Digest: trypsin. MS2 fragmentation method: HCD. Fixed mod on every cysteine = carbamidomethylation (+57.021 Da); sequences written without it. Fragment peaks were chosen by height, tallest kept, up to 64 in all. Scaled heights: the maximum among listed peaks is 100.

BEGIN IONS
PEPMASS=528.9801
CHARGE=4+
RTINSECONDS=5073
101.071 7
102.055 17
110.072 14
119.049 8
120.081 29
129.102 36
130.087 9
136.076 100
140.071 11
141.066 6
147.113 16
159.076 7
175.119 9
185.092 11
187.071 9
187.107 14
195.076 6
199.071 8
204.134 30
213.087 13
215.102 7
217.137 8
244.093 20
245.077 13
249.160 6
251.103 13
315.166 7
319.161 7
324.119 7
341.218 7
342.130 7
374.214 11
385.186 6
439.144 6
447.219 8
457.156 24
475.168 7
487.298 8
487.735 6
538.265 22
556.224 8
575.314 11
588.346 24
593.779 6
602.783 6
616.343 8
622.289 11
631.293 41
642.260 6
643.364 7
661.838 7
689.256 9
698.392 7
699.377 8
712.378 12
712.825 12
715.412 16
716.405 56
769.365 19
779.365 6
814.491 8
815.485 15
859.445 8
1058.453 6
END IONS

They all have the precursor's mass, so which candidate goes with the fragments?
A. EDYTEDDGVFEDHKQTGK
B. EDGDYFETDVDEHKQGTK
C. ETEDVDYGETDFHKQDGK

Candidate C.

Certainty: 0.99
Ions assigned:
101.07 imm(Q)
102.06 a_1+
110.07 imm(H)
120.08 imm(F)
129.10 y_1-H2O+
130.09 y_1-NH3+
136.08 imm(Y)
147.11 y_1+
159.08 int. GE-CO
187.07 int. GE
187.11 y_2-NH3+
204.13 y_2+
213.09 b_2-H2O+
215.10 int. DV
244.09 int. QD
245.08 int. ED
319.16 y_3+
342.13 b_3-H2O+
447.22 y_4+
457.16 b_4-H2O+
475.17 b_4+
487.74 y_8++
538.27 y_9++
575.31 y_5+
593.78 y_10-H2O++
602.78 y_10++
622.29 y_11-H2O++
631.29 y_11++
689.26 b_6+
712.38 y_6+
712.83 y_12++
859.45 y_7+